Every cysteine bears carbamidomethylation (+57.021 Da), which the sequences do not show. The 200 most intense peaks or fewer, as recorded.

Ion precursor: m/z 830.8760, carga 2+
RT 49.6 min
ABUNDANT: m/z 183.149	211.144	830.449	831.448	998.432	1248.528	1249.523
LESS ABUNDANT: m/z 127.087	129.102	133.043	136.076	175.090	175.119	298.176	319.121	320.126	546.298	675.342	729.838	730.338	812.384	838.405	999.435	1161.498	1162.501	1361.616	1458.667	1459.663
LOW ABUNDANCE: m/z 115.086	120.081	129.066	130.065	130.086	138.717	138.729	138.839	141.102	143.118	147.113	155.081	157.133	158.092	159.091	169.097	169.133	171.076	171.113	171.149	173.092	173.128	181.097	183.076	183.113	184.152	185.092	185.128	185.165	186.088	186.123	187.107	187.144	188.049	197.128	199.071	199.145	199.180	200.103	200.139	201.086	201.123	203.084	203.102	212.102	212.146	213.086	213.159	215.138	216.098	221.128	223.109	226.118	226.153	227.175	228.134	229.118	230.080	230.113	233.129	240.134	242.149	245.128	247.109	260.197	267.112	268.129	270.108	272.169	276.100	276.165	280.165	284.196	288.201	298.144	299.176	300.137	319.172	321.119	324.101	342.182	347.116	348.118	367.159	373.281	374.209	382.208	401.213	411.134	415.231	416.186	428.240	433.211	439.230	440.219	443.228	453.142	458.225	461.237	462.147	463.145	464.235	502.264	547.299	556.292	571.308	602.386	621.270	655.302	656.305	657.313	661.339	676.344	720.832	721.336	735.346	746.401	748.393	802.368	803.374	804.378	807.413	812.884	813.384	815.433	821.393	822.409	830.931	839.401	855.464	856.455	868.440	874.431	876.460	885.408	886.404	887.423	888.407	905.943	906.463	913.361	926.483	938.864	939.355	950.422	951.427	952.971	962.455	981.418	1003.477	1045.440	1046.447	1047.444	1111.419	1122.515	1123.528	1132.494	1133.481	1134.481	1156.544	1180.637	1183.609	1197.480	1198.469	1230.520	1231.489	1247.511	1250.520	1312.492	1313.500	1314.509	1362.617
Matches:
1) AMPISYCYEINGSR (confidence 0.99)
Modifications: only the fixed ones; Elemental formula: C71H109N19O23S2; Precursor mass error: -0.6 ppm; Bonds covered: 11 of 13; Order taken from the database: A1-M2, G12-S13
What each peak is: 1248.528: y(10), 183.149: int(PI-CO), 1249.523: y(10) 13C, 211.144: int(PI), 998.432: y(8), 1161.498: y(9), 175.119: y(1), 1458.667: y(12), 729.838: y(12)++, 838.405: y(7), 136.076: imm. Y, 298.176: int(PIS), 175.090: a(2), 546.298: y(5), 730.338: y(12)++ 13C, 1361.616: y(11), 999.435: y(8) 13C, 133.043: imm. C(cam), 675.342: y(6), 1459.663: y(12) 13C, 1162.501: y(9) 13C, 300.137: b(3), 201.123: int(IS), 433.211: y(4), 203.084: b(2), 280.165: int(PIS-H2O), 1362.617: y(11) 13C, 319.172: y(3), 1250.520: y(10) 13C2, 720.832: y(12)-H2O++, 839.401: y(7) 13C, 1230.520: y(10)-H2O, 158.092: y(1)-NH3, 676.344: y(6) 13C, 184.152: int(PI-CO) 13C, 721.336: y(12)-H2O++ 13C, 183.113: int(IS-H2O), 173.128: int(IS-CO), 200.139: int(IN-CO), 461.237: int(PISY), 416.186: y(4)-NH3, 228.134: int(IN), 453.142: int(CYE), 547.299: y(5) 13C, 212.146: int(PI) 13C, 342.182: int(MPI), 621.270: int(PISYC), 324.101: int(YC), 411.134: int(SYC)
Apparently also in the isolation window: CWDSCM(+15.99)FSEYTR, 2+, precursor 829.31. Ions: 276.165: y(2), 347.116: b(2), 439.230: y(3), 462.147: b(3), 655.302: y(5), 802.368: y(6)

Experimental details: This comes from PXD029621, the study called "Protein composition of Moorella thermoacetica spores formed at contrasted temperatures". The specimen is from Moorella thermoacetica ATCC 39073. Experimental condition: strain: ATCC 39073; material: spores; treatment: sporulation at 55 °C; medium: meat liver agar; extract: total spore protein extract. Proteins were proteolysed with trypsin. Fragmentation by HCD; spectra measured on Exactive Plus.